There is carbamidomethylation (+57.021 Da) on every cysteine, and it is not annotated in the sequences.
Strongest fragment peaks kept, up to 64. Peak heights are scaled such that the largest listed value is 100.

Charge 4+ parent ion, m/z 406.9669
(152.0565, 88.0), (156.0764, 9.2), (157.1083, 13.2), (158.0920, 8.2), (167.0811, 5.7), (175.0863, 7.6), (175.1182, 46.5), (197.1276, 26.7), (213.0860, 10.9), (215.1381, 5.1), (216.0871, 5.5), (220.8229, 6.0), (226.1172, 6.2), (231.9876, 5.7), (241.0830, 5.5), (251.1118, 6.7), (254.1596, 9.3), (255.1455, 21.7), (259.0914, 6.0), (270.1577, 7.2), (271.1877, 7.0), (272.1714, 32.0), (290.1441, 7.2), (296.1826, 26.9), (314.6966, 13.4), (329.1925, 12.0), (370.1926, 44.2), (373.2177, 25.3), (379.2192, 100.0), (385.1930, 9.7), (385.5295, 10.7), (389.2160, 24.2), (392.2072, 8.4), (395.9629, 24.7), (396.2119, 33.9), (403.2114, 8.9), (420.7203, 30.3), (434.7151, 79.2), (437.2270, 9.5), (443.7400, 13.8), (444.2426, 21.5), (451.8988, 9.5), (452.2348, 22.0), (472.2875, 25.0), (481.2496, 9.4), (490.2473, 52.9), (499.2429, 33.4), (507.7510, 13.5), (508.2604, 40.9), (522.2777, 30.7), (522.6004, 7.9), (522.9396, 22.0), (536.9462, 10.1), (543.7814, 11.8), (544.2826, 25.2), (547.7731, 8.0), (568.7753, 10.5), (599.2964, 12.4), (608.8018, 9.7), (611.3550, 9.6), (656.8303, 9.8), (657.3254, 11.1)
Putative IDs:
  RRPEAEEERVTPR [99%]
Formula: C66H113N25O23; Theoretical neutral mass: 1623.8441 Da; Mass error: -3.5 ppm; Backbone bonds with an ion: 11 of 12; Protein: Carboxyl-terminal protease family protein (SPO3812, Q5LLV9); Residues: 370-382; Taxon: Ruegeria pomeroyi; Order taken from the database: P3-E4
Peaks accounted for:
157.1083  b2^2+
158.0920  y1-17
175.1182  y1
241.0830  internal EE-18
254.1596  y2-18
255.1455  y2-17
259.0914  internal EE
270.1577  b4^2+
272.1714  y2
290.1441  b7^3+
296.1826  b2-17
314.6966  y5^2+
370.1926  b6^2+
373.2177  y3
379.2192  y6^2+
385.1930  b9^3+
385.5295  b9^3+ 13C
434.7151  b7^2+
443.7400  y7^2+
451.8988  b11^3+
472.2875  y4
490.2473  y12^3+
499.2429  b8^2+
508.2604  y8^2+
522.2777  b4-17
543.7814  y9^2+
568.7753  b9-17^2+
599.2964  y10-18^2+
611.3550  y5-17
656.8303  y11^2+

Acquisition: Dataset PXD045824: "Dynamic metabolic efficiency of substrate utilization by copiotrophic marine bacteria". Species in the dataset: Alteromonas macleodii and Ruegeria pomeroyi DSS-3. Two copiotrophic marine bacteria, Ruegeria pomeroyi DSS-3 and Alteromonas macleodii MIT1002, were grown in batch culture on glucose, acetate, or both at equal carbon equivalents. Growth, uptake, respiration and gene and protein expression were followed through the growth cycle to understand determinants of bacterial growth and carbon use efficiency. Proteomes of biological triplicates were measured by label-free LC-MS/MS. Sample details: strain: DSS-3; material: cells; medium: glucose + acetate. Peptides were generated by digestion with trypsin. Which instrument? Orbitrap Fusion.